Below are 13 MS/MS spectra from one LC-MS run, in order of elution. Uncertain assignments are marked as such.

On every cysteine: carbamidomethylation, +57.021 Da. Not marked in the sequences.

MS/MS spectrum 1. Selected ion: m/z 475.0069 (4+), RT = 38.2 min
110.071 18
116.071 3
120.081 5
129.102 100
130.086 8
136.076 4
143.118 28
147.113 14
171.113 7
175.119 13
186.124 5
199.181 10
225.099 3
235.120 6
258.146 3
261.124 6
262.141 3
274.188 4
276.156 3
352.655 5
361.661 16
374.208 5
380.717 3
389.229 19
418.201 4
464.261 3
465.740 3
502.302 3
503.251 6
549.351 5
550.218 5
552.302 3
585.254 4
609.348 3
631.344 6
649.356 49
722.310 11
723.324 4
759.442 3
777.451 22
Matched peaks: 110.071 [imm H], 116.071 [y2-NH3++], 464.261 [b4]
Matches:
1. TKPHVNVGTIGHVDHGKT: 0.25
2. KELQEFIQRFSANASK isolated at M+1: 0.05
3. something unlisted: 0.70
More than one peptide fits the precursor and some of the fragments.

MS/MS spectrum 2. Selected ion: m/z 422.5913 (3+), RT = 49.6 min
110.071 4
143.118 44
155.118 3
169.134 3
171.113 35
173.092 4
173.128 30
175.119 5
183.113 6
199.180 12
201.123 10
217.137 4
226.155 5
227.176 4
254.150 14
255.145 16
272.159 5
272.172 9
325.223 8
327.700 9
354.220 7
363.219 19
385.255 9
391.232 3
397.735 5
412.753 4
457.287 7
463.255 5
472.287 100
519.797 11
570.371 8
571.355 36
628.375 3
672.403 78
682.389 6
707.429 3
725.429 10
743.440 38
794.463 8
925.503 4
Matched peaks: 110.071 [imm H], 199.180 [a2], 226.155 [y2-H2O], 227.176 [b2], 354.220 [y6++], 397.735 [y7++], 457.287 [y4], 463.255 [y8++], 519.797 [y9++], 570.371 [y5], 707.429 [y6], 794.463 [y7], 925.503 [y8]
Matches:
1. IILMSHLGRPK isolated at M+1: 0.90
Chemical formula: C57H101N17O13S; Backbone bonds with an ion: 6 of 10; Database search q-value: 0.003

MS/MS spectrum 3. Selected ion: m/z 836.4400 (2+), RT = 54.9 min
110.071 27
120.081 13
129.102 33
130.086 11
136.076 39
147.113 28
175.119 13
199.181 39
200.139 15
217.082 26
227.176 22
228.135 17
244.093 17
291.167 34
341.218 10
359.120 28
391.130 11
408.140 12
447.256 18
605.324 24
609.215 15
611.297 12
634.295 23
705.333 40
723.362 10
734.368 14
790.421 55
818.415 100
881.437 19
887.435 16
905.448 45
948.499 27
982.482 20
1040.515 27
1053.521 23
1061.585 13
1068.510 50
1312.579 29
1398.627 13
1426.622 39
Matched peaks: 110.071 [imm H], 129.102 [y1-H2O], 130.086 [y1-NH3], 147.113 [y1], 199.181 [a2], 227.176 [b2], 611.297 [b5], 723.362 [y14++], 948.499 [y10], 1061.585 [y11]
Matches:
1. LISCHLGN(deam)GSSITAIK: 0.60
2. something unlisted: 0.40

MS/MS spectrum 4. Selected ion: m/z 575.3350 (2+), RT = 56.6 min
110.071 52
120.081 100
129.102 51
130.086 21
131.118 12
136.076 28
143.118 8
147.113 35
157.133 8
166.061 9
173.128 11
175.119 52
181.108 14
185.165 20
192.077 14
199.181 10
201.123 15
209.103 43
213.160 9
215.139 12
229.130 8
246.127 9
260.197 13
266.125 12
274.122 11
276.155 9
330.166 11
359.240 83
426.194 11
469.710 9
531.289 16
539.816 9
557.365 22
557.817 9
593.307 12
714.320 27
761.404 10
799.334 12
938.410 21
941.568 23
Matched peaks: 110.071 [imm H], 129.102 [y1-H2O], 130.086 [y1-NH3], 147.113 [y1], 181.108 [a2], 209.103 [b2], 260.197 [y2], 266.125 [b3], 539.816 [y10++], 557.365 [y5], 593.307 [b6], 941.568 [y9]
Matches:
1. AHGIDVPSLIK: 0.99
Chemical formula: C52H88N14O15; Backbone bonds with an ion: 6 of 10; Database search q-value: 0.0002

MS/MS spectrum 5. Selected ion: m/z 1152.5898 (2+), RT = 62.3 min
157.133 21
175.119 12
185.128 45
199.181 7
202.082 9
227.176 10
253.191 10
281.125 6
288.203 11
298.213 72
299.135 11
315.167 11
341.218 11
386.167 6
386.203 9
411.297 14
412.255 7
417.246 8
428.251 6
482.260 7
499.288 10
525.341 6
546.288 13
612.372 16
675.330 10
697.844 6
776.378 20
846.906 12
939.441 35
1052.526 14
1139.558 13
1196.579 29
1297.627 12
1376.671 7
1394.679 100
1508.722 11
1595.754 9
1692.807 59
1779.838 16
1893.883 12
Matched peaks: 157.133 [a2], 175.119 [y1], 185.128 [b2], 199.181 [internal II-CO], 202.082 [internal NS], 227.176 [internal II], 281.125 [internal NSP-H2O], 288.203 [y2], 298.213 [b3], 299.135 [internal NSP], 315.167 [internal LNS], 341.218 [internal ILN], 386.167 [internal NSPS], 411.297 [b4], 417.246 [y3], 428.251 [internal ILNS], 525.341 [b5], 546.288 [y4], 612.372 [b6], 697.844 [y12++], 776.378 [y6], 846.906 [y15++], 939.441 [y7], 1052.526 [y8], 1139.558 [y9], 1196.579 [y10], 1297.627 [y11], 1376.671 [y12-H2O], 1394.679 [y12], 1508.722 [y13], 1595.754 [y14], 1692.807 [y15], 1779.838 [y16], 1893.883 [y17]
Matches:
1. AIILNSPSNPTGSIYSE(me)EELR: 0.65
2. something unlisted: 0.35

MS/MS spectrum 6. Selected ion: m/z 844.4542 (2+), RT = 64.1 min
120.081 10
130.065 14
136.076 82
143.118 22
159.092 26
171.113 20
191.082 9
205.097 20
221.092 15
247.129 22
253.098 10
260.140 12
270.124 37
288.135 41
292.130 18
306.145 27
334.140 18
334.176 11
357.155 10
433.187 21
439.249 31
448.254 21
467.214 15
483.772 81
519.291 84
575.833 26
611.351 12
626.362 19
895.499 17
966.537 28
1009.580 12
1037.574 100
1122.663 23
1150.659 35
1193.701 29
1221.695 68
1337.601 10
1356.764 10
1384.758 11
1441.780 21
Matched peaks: 136.076 [imm Y], 143.118 [internal GL-CO], 171.113 [internal GL], 221.092 [internal YG], 247.129 [y2], 292.130 [internal AYG], 334.176 [internal YGL], 439.249 [b8-H2O++], 448.254 [b8++], 467.214 [y4], 483.772 [b9++], 519.291 [b10++], 575.833 [b11++], 611.351 [b12++], 626.362 [b5], 895.499 [b8], 966.537 [b9], 1009.580 [a10], 1037.574 [b10], 1122.663 [a11], 1150.659 [b11], 1193.701 [a12], 1221.695 [b12], 1356.764 [a13], 1384.758 [b13], 1441.780 [b14]
Matches:
1. RIINEPTAAALAYGLD: 0.99
Chemical formula: C75H122N20O24; Backbone bonds with an ion: 8 of 15; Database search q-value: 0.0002; Protein's organism: Dehalobacter restrictus

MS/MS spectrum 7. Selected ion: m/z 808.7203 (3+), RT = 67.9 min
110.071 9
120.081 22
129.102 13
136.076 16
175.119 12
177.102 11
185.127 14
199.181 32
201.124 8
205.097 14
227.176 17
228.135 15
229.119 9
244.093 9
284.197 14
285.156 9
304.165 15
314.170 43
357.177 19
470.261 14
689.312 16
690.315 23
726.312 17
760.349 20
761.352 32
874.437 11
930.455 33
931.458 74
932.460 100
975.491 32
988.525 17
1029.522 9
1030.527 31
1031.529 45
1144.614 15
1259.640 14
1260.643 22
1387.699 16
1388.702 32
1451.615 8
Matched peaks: 110.071 [imm H], 120.081 [imm F], 136.076 [imm Y], 175.119 [y1], 177.102 [a2], 205.097 [b2], 304.165 [b3], 726.312 [y12++], 1451.615 [y12]
Matches:
1. GFVINILDTPGHQDFSEDTYR: 0.60
2. something unlisted: 0.40

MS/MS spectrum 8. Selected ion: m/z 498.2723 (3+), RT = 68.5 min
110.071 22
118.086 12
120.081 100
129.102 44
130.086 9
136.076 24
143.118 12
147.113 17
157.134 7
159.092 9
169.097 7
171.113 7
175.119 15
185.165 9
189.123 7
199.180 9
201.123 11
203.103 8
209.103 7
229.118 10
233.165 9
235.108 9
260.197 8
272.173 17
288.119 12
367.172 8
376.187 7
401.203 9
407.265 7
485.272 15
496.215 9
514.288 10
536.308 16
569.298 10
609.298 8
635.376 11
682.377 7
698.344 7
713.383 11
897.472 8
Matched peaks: 110.071 [imm H], 203.103 [a2], 288.119 [b3], 401.203 [b4], 514.288 [b5], 569.298 [y6], 682.377 [b7], 698.344 [y7]
Matches:
1. TEGILPALESAHALA: 0.75
2. TEGIIPALESAHAIA: 0.15
Mass alone cannot separate the I and L versions.

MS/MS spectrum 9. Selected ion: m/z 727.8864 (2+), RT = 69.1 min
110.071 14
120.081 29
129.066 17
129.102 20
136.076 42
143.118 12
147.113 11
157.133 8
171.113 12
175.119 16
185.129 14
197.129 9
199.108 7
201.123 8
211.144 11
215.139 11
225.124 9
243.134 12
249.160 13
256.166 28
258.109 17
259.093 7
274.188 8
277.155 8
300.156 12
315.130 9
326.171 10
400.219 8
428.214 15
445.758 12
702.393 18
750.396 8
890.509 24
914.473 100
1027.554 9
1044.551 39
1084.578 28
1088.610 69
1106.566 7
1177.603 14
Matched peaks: 129.066 [b2], 175.119 [y1], 258.109 [b3], 300.156 [internal ELG], 326.171 [internal IPD], 400.219 [a5], 428.214 [b5], 702.393 [y5], 914.473 [y7], 1027.554 [y8], 1084.578 [y9]
Matches:
1. GAELGIPDEIVWR: 0.99
Chemical formula: C66H103N17O20; Backbone bonds with an ion: 7 of 12; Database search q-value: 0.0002

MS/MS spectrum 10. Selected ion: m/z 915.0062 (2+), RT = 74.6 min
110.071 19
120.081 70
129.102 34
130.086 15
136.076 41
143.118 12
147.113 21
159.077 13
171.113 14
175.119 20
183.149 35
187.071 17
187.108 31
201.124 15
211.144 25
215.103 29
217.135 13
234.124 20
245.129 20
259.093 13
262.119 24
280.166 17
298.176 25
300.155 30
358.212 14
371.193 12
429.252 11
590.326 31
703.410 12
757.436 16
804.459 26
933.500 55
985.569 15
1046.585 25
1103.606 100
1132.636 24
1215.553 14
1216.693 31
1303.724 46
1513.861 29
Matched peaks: 143.118 [internal LG-CO], 171.113 [internal LG], 175.119 [y1], 183.149 [internal PL-CO], 187.108 [a2], 201.124 [internal VT], 211.144 [internal PL], 215.103 [b2], 280.166 [internal VTP-H2O], 298.176 [internal VTP], 300.155 [internal GIE], 590.326 [y6], 703.410 [y7], 757.436 [y15++], 804.459 [y8], 933.500 [y9], 1046.585 [y10], 1103.606 [y11], 1216.693 [y12], 1303.724 [y13], 1513.861 [y15]
Matches:
1. DVTPLSLGIETLGGVTTR: 0.99
Chemical formula: C79H137N21O28; Backbone bonds with an ion: 11 of 17; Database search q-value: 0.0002

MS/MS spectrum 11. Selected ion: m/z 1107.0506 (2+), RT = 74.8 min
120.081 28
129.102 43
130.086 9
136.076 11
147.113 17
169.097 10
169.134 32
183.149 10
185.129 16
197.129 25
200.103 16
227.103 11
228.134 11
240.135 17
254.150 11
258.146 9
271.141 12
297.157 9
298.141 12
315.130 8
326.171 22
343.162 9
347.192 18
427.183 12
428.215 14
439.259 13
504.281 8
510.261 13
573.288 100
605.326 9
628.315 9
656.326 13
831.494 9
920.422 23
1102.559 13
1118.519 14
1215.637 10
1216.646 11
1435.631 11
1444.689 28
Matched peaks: 120.081 [imm F], 136.076 [imm Y], 185.129 [b2], 428.215 [b4], 656.326 [b6], 920.422 [y7], 1444.689 [y12]
Matches:
1. IAENIDLPIAGWEEHPVFY: 0.70
2. something unlisted: 0.30

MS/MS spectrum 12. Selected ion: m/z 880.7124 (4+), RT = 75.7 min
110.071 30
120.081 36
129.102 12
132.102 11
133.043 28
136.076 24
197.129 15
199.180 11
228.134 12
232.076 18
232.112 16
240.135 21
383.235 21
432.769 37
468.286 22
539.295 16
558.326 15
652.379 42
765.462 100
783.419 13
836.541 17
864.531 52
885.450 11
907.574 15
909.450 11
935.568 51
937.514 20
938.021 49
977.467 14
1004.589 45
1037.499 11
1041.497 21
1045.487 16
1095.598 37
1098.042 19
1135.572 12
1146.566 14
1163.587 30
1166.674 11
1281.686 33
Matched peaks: 110.071 [imm H], 120.081 [imm F], 132.102 [y1], 133.043 [imm C(cam)], 228.134 [internal VQ], 232.076 [internal AC], 383.235 [b7++], 432.769 [b8++], 468.286 [b9++], 539.295 [b5], 652.379 [b6], 765.462 [b7], 836.541 [a8], 864.531 [b8], 885.450 [y15++], 907.574 [a9], 935.568 [b9], 1095.598 [b10], 1098.042 [y20-NH3++], 1163.587 [y22++], 1281.686 [y11]
Matches:
1. GRLPDLLVACVGGGSNAIGFFHPFLADEHVQLI: 0.90
Chemical formula: C161H247N43O44S; Backbone bonds with an ion: 10 of 32; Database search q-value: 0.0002

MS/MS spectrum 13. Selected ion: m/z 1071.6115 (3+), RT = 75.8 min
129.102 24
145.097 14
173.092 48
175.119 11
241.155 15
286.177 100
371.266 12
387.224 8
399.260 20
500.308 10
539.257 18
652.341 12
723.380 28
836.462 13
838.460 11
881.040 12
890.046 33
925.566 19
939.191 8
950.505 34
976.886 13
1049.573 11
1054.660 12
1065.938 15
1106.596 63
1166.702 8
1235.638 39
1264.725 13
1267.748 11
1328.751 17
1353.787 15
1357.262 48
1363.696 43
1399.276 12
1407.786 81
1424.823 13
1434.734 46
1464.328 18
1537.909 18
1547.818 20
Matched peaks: none made
Matches: no reliable match

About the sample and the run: The proteins had been digested by trypsin. Peptides were fragmented with HCD and the spectra were recorded on Orbitrap Exploris 480.